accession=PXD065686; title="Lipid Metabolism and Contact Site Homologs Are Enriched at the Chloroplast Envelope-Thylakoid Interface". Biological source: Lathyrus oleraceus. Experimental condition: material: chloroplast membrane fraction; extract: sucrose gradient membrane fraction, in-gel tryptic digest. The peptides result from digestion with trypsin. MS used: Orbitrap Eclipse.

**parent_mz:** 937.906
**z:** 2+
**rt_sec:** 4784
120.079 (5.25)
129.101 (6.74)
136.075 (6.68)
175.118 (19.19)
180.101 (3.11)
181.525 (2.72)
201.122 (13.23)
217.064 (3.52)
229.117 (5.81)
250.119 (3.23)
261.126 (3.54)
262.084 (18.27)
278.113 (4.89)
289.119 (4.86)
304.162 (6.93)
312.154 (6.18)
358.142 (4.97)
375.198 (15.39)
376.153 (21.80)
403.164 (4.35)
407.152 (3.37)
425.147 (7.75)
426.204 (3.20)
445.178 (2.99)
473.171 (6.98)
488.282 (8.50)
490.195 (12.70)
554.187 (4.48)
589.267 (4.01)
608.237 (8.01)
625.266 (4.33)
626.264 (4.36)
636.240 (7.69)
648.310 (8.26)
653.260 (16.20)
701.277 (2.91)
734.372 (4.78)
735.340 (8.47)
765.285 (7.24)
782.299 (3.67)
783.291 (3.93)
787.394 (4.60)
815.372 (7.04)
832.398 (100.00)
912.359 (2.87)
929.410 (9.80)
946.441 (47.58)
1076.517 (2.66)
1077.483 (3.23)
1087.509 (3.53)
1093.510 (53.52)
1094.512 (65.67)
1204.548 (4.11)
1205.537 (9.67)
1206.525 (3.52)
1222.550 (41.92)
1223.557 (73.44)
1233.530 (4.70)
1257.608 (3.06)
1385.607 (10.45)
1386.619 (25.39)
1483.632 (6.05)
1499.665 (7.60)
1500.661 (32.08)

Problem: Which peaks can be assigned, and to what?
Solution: 120.08 (immonium F) | 136.08 (immonium Y) | 175.12 (y1) | 201.12 (a2) | 229.12 (b2) | 250.12 (internal NY-CO) | 261.13 (internal LM[Oxidation]) | 262.08 (internal M[Oxidation]N) | 278.11 (internal NY) | 304.16 (y2) | 312.15 (b3-CH4SO) | 358.14 (b3-H2O) | 375.20 (y3) | 376.15 (b3) | 407.15 (internal NYE) | 425.15 (internal M[Oxidation]NY) | 473.17 (b4-NH3) | 488.28 (y4) | 490.20 (b4) | 554.19 (internal M[Oxidation]NYE) | 625.27 (a5) | 636.24 (b5-NH3) | 648.31 (y5) | 653.26 (b5) | 735.34 (y6) | 765.29 (b6-NH3) | 782.30 (b6) | 815.37 (y7-NH3) | 832.40 (y7) | 946.44 (y8) | 1093.51 (y9) | 1094.51 (y9+i) | 1204.55 (y10-H2O) | 1205.54 (y10-NH3) | 1222.55 (y10) | 1385.61 (y11) | 1499.67 (y12)

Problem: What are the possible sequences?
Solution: DLM[Oxidation]NYEFNPSC[Carbamidomethyl]LAER (99%)

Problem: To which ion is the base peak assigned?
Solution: The m/z 832.398 peak is y7, meaning the last 7 residues (PSCLAER), charge 1+.

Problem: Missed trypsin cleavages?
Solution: None were missed.

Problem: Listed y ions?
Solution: y1, y2, y3, y4, y5, y6, y7, y8, y9, y10, y11 and y12.